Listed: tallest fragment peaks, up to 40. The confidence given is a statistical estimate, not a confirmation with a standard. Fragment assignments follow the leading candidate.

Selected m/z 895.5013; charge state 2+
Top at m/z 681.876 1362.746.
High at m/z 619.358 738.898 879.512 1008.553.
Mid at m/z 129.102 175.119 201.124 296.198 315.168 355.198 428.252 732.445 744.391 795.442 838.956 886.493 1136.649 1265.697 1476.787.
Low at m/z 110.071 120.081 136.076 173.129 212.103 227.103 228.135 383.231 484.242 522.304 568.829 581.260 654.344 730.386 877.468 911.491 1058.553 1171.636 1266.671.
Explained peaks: y1 175.119, y4 522.304, y5 619.358, y6 732.445, y7 879.512, y8 1008.553, y9 1136.649, y9(2+) 568.829, y10 1265.697, y11 1362.746, y11(2+) 681.876, y12 1476.787, y12(2+) 738.898, y13(2+) 795.442, y14(2+) 838.956, b2 201.124, b4 428.252, b6 654.344, b8 911.491, b9 1058.553, b10 1171.636, y12-17(2+) 730.386, b3-18 296.198, a2 173.129, prec-18(2+) 886.493, internal NP 212.103, internal PE 227.103, internal LN 228.135, internal SLN 315.168, internal PEK 355.198, internal PEKE 484.242, internal PEKEFL 744.391, imm F 120.081, imm Y 136.076
Rank 1: LSLNPEKEFLPYLAR (0.99)
Formula: C84H132N20O23
Calculated mass: 1788.9774 Da
Intensity explained: 94%
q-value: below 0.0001
Source protein: Succinate-CoA ligase (ADP-forming), beta chain (sucC, Q6LY86)
Location: 133-147
Protein's organism: Methanococcus maripaludis
Measured neutral mass: 1788.988 Da
Stretches of unproven order: Y12-A14

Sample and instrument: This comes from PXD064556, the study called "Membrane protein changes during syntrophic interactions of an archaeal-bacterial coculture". Species in the dataset: Nitratidesulfovibrio vulgaris str. Hildenborough and Methanococcus maripaludis S2. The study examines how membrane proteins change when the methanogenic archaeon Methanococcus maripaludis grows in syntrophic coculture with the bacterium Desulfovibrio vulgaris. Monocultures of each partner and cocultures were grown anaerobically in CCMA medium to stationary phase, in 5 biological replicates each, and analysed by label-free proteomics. Sample conditions: treatment: monoculture; material: whole cells; medium: CCMA medium, anaerobic, 37 °C; time: stationary phase. The proteins were cleaved with trypsin. Mass spectrometer: Orbitrap Exploris 480. Fragmentation method: HCD.